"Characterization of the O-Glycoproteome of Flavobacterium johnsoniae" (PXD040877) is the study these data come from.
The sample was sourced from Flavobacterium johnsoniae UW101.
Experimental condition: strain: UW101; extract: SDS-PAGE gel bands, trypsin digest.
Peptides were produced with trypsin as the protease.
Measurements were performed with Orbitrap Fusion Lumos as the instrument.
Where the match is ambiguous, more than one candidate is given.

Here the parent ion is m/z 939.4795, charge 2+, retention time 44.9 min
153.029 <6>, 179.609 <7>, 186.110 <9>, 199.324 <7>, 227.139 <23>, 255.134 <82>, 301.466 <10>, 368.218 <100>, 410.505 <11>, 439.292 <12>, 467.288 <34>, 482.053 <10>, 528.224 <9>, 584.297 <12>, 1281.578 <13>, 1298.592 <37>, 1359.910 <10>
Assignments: 584.297 = y4, 1298.592 = y10, 255.134 = b2, 368.218 = b3, 467.288 = b4, 227.139 = a2, 439.292 = a4
Peptide call: (+26)-VELVLPWTDNTHNWK
How sure: speculative, 20%
Next best: (+26)-VEIVLPWTDNTHNWK (speculative, 20%)
I/L variants: identical fragment masses.
Precursor neutral mass: 1876.944 Da